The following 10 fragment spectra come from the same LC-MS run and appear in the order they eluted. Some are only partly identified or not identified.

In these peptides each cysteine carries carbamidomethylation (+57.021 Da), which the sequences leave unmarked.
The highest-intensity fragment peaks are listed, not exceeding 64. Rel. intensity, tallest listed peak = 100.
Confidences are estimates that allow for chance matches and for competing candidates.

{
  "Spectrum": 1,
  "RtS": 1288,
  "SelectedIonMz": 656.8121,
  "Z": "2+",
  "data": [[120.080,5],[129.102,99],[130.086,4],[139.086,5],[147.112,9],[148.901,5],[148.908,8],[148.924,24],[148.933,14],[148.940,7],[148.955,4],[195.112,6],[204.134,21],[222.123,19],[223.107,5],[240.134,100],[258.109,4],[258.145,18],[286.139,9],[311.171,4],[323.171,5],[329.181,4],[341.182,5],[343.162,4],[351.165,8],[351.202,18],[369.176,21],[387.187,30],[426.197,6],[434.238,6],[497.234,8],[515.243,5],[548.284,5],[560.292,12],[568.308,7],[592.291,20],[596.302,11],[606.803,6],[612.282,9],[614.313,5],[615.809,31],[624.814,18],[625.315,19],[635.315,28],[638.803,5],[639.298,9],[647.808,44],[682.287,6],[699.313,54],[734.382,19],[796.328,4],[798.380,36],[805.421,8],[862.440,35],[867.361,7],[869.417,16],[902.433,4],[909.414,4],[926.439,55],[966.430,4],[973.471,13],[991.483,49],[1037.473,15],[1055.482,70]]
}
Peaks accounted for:
y1	147.112
y2	204.134
y3	351.202
y5	612.282
y6	699.313
y7	798.380
y8	869.417
y9	926.439
y10	1055.482
y11^2	592.291
b2	258.145
b3	387.187
b5	515.243
b6	614.313
y1-18	129.102
y1-17	130.086
y4-64	434.238
y5-64	548.284
y6-64	635.315
y6-17	682.287
y7-64	734.382
y8-64	805.421
y9-64	862.440
y9-17	909.414
y10-64	991.483
y10-18	1037.473
y11-64^2	560.292
b2-18	240.134
b3-18	369.176
b4-18	426.197
b5-18	497.234
b6-18	596.302
precursor-64^2	624.814
precursor-18^2	647.808
int(EGA)	258.109
F immonium	120.080
precursor-64^2 iso1	625.315
Rank 1: EKEGAVSNM[+15.9949]FGK (prob. 99%)

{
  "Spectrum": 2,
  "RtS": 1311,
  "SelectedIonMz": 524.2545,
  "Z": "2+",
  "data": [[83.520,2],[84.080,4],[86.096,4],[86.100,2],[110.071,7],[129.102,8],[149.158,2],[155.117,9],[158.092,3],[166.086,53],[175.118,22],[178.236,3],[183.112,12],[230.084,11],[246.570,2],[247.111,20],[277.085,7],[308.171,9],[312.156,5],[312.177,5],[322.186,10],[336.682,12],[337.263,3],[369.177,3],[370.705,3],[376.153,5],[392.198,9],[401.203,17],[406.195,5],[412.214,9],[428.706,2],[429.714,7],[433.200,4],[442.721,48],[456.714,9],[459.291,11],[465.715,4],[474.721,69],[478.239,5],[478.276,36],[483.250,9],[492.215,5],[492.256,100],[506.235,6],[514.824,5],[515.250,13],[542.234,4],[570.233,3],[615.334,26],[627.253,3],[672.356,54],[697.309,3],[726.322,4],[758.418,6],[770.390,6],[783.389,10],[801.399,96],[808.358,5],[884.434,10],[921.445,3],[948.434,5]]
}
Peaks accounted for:
y1	175.118
y2	322.186
y4	478.276
y5	615.334
y5^2	308.171
y6	672.356
y6^2	336.682
y7	801.399
y7^2	401.203
y8	948.434
y8^2	474.721
b2	247.111
b3	376.153
b5	570.233
b6	627.253
b7	726.322
y1-17	158.092
y7-18	783.389
y7-18^2	392.198
y8-64	884.434
y8-64^2	442.721
y8-18^2	465.715
b2-64	183.112
b3-64	312.156
b4-64	369.177
b5-64	506.235
a5	542.234
precursor-64^2	492.256
precursor-18^2	515.250
int(M[+15.9949]E)	277.085
H immonium	110.071
Rank 1: VM[+15.9949]EGHGVFR (prob. 99%)

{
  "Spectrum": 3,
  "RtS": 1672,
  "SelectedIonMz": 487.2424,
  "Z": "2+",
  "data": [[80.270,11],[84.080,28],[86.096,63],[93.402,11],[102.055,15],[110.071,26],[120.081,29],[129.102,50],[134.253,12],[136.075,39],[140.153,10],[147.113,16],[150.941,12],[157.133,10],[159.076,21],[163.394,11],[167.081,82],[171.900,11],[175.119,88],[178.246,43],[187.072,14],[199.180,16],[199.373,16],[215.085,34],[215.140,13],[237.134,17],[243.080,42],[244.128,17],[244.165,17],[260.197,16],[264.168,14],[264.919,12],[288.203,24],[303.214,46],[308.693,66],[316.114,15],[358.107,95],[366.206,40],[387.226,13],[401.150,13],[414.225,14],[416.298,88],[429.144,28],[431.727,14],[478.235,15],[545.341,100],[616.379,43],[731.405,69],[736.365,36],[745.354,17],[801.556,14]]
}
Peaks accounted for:
y1	175.119
y2	303.214
y3	416.298
y4	545.341
y5	616.379
y5^2	308.693
y6	731.405
y6^2	366.206
y7^2	431.727
b2	243.080
b3	358.107
b4	429.144
y4-18^2	264.168
a2	215.085
a4	401.150
precursor-18^2	478.235
int(DA-28)	159.076
int(DA)	187.072
int(DAE)	316.114
K-17 immonium	84.080
L/I immonium	86.096
E immonium	102.055
Rank 1: [-17.0265]-QMDAELKR (prob. 99%)

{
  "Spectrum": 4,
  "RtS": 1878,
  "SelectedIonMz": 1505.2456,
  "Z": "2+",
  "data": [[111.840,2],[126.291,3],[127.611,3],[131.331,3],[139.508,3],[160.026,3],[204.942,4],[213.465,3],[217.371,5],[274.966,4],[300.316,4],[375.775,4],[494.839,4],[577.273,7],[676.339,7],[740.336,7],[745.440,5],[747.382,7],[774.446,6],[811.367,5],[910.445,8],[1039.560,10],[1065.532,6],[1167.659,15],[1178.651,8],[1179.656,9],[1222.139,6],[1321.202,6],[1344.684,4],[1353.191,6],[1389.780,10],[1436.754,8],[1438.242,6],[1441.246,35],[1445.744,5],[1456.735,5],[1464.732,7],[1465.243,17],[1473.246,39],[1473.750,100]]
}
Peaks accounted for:
y8	774.446
y10	1039.560
y11	1167.659
b7	740.336
b8	811.367
b9	910.445
y14-64	1436.754
b6-64	577.273
b7-64	676.339
b16-64	1445.744
precursor-64^2	1473.246
precursor-64^2 iso1	1473.750
Rank 1: ASM[+15.9949]PTHVAVGGALSVDM[+15.9949]ADKHQVGAALSTR (prob. 60%)

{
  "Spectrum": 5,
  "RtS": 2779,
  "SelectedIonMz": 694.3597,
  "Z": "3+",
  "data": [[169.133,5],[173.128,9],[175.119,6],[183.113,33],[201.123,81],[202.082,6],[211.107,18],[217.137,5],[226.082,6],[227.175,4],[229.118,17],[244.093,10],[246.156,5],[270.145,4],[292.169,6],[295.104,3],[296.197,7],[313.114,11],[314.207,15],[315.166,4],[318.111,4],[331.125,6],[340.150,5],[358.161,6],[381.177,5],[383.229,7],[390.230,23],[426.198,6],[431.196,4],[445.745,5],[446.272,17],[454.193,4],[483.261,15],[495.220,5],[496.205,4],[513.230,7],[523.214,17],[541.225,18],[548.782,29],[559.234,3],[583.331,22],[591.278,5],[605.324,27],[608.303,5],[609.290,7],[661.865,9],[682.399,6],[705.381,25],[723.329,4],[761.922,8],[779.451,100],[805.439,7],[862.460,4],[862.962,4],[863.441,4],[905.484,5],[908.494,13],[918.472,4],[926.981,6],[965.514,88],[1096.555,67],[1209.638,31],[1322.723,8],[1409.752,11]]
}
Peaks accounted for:
y1	175.119
y2	246.156
y4	446.272
y5	583.331
y5^2	292.169
y6	682.399
y7	779.451
y7^2	390.230
y8	908.494
y9	965.514
y9^2	483.261
y10	1096.555
y10^2	548.782
y11	1209.638
y11^2	605.324
y12	1322.723
y12^2	661.865
y13	1409.752
y13^2	705.381
y14^2	761.922
y15^2	805.439
y16^2	862.460
y17^2	926.981
b2	229.118
b3	358.161
b5	559.234
b17^2	918.472
y8-18^2	445.745
b2-18	211.107
b3-18	340.150
b4-18	454.193
b5-18	541.225
a2	201.123
int(NS)	202.082
int(EN-18)	226.082
int(LL)	227.175
int(EN)	244.093
int(LSL-18)	296.197
int(ENS-18)	313.114
int(LSL)	314.207
int(NSL)	315.166
int(MGE)	318.111
int(ENS)	331.125
int(LMGE)	431.196
y16^2 iso1	862.962
Rank 1: EVENSLSLLMGEPVHSIAR (prob. 99%)

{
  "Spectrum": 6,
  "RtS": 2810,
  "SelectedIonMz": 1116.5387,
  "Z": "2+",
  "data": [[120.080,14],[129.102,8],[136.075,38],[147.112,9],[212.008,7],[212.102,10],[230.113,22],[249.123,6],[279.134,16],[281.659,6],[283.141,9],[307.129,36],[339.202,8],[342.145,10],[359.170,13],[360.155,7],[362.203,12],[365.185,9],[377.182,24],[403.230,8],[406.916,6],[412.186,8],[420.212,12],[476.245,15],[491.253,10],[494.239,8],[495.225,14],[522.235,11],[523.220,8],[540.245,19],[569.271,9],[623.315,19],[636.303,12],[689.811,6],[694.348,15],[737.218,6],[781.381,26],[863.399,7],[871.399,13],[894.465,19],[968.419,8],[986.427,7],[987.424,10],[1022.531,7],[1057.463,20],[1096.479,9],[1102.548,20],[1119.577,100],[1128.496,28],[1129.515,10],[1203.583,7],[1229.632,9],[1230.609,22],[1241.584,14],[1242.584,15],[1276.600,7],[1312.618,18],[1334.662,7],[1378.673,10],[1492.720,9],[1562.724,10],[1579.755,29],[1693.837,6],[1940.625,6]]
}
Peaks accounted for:
y1	147.112
y4	362.203
y5	476.245
y6	623.315
y7	694.348
y8	781.381
y9	894.465
y10	1022.531
y11	1119.577
y13	1378.673
y14	1492.720
y15	1579.755
b2	230.113
b3	377.182
b4	540.245
y1-18	129.102
y11-17	1102.548
y12-18	1229.632
y12-17	1230.609
y15-17	1562.724
b2-18	212.102
b3-18	359.170
b3-17	360.155
b4-18	522.235
b4-17	523.220
b5-17	636.303
b8-17	968.419
b9-17	1096.479
int(TF)	249.123
int(PQL)	339.202
int(TFY)	412.186
F immonium	120.080
Y immonium	136.075
Rank 1: QTFYISNMQPQLSAFNGSAK (prob. 99%)

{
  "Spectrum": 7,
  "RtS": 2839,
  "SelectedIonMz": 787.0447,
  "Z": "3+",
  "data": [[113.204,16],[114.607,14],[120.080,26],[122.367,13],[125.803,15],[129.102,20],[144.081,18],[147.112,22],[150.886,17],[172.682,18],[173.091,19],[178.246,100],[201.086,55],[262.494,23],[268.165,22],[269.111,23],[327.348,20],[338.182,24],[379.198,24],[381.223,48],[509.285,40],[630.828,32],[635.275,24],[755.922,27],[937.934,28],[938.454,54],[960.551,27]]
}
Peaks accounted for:
y1	147.112
y3	381.223
y5	509.285
b2	201.086
y1-18	129.102
a2	173.091
F immonium	120.080
Rank 1: EALTAPMFQM[+15.9949]WVSENVGAPHK (prob. 50%); EALTAPM[+15.9949]FQMWVSENVGAPHK (prob. 35%)

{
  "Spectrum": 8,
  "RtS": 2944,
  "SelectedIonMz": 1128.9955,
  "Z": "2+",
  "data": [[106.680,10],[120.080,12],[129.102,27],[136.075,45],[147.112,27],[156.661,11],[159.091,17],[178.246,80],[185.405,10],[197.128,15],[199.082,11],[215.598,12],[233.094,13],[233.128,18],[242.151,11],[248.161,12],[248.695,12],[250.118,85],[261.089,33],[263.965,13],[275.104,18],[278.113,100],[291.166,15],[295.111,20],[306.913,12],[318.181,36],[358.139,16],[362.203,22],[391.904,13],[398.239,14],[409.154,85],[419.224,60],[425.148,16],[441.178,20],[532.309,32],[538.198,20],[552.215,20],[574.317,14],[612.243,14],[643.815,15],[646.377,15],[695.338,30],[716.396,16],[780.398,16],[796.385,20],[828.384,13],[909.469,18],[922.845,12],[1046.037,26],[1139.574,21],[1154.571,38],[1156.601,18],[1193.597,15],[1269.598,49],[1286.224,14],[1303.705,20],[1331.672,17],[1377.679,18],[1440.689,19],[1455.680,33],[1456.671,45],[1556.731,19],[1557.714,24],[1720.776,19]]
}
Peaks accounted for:
y1	147.112
y3	291.166
y4	362.203
y5	419.224
y6	532.309
y8	780.398
y14	1455.680
y15	1556.731
b2	278.113
b3	409.154
b4	538.198
y1-18	129.102
y8-64	716.396
b2-17	261.089
a2	250.118
int(LGA)	242.151
Y immonium	136.075
W immonium	159.091
y14 iso1	1456.671
Rank 1: NYMEYTW[+15.9949]DGSTLTM[+15.9949]LGAGSK (prob. 98%)

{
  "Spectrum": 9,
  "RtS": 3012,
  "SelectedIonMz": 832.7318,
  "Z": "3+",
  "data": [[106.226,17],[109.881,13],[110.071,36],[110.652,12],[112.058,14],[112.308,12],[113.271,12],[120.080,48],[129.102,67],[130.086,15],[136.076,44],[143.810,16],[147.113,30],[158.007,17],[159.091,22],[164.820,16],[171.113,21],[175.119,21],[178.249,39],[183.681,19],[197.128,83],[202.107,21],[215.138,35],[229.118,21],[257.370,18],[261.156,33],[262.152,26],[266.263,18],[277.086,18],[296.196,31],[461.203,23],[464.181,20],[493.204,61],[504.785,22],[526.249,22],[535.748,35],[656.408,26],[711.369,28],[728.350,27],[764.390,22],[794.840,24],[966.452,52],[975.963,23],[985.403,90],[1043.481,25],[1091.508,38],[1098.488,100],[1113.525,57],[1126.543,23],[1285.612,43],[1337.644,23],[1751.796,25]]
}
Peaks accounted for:
y1	147.113
y2	261.156
y6	764.390
y8	966.452
y9	1113.525
y11	1285.612
b8	985.403
b8^2	493.204
b9	1098.488
y1-18	129.102
y1-17	130.086
b4-18	464.181
H immonium	110.071
F immonium	120.080
Rank 1: ESHQQVM[+15.9949]ELIATFSDNELFNK (prob. 90%)

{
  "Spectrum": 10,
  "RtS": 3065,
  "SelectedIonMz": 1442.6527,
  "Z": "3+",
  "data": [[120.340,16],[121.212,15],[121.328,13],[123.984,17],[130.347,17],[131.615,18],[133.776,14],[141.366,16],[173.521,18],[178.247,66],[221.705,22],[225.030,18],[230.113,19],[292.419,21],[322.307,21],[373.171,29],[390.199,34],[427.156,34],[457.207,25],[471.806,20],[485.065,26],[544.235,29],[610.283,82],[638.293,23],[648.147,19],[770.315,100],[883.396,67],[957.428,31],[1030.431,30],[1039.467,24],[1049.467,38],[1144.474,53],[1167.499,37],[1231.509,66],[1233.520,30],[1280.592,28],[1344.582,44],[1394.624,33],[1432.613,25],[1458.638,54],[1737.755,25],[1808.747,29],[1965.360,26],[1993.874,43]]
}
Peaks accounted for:
y3	390.199
y5	610.283
y6	770.315
y7	883.396
y8	1030.431
y9	1144.474
y10	1231.509
y11	1344.582
y12	1458.638
b5	457.207
b6	544.235
b10	957.428
y3-17	373.171
y11-64	1280.592
b11-17	1039.467
int(TQ)	230.113
Rank 1: VGANDSPTSQVDNDNKYWITQGQAMFNLSNM[+15.9949]LCGYNEK (prob. 90%)

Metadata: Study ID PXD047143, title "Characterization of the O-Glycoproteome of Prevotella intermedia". Origin (species): Prevotella intermedia ATCC 25611 = DSM 20706. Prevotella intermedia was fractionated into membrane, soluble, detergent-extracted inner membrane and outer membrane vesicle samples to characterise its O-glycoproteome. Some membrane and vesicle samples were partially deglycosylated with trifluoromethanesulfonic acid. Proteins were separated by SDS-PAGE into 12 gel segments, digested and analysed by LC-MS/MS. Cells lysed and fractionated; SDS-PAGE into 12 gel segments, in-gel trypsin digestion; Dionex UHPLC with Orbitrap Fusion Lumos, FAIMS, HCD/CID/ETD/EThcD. Conditions of this sample: strain: ATCC 25611. Proteolytic enzyme: trypsin. MS used: Orbitrap Fusion Lumos.